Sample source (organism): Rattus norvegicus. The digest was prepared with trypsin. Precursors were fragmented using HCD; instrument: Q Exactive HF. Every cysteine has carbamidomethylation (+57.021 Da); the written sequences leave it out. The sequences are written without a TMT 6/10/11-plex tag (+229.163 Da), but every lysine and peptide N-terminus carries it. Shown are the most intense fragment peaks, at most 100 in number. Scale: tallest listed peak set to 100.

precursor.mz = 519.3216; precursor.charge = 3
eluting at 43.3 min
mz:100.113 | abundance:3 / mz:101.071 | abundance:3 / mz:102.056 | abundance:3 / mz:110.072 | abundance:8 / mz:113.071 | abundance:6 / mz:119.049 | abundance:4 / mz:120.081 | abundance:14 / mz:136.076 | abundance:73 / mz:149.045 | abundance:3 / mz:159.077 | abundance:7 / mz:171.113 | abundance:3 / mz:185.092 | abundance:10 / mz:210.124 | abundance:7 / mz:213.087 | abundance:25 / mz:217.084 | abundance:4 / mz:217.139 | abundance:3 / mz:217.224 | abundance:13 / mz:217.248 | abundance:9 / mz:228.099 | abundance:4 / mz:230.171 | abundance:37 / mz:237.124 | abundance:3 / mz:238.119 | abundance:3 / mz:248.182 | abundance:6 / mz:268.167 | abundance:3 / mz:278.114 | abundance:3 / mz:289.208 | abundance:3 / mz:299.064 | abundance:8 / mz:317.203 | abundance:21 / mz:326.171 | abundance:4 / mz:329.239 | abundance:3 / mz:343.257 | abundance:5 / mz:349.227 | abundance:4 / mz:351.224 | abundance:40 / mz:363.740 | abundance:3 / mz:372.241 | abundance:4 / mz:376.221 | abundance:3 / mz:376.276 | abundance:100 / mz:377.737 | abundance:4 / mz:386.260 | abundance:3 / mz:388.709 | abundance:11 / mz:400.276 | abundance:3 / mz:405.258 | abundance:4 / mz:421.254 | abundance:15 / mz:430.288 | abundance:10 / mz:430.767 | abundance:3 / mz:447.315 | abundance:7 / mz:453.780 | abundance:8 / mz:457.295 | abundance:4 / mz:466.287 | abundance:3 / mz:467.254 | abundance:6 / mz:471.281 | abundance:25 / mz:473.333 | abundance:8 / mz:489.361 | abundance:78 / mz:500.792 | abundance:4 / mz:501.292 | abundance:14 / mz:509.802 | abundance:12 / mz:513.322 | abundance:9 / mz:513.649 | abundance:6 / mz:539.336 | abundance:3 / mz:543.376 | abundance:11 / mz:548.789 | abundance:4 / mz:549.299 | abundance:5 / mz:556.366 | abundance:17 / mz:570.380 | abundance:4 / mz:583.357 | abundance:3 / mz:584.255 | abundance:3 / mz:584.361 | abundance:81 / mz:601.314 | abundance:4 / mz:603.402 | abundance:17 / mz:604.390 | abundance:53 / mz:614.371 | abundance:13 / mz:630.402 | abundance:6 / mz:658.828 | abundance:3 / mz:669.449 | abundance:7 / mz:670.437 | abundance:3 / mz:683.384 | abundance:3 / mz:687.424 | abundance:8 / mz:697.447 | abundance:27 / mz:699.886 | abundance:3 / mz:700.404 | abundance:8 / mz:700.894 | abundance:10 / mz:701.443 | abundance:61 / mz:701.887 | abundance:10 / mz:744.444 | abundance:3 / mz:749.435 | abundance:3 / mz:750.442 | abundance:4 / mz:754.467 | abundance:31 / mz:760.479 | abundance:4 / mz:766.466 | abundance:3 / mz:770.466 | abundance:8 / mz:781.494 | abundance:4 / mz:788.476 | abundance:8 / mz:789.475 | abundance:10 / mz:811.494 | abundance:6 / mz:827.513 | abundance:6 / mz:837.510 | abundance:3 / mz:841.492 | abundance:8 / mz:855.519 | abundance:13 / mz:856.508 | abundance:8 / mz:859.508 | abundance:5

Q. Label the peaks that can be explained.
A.
376.28,y1
489.36,y2
604.39,y3
701.44,y4
351.22,y4^2
859.51,y6
317.20,b1
471.28,b3
584.36,b4
697.45,b5
754.47,b6
855.52,b7
841.49,y6-18
421.25,y6-18^2
837.51,b7-18
289.21,a1
386.26,a2
556.37,a4
669.45,a5
513.32,prec-18^3
513.65,prec-17^3
159.08,internal GT
171.11,internal GL
185.09,internal PD-28
213.09,internal PD
268.17,internal PGL
326.17,internal PDL
230.17,tag ion

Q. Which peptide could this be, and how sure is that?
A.
1. SPGLLGTPDLK (secure, 99%)

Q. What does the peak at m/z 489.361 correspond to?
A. The peak at m/z 489.361 is assigned to y2, which represents the last 2 residues (LK), charge 1+.

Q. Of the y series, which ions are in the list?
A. y1, y2, y3, y4 and y6.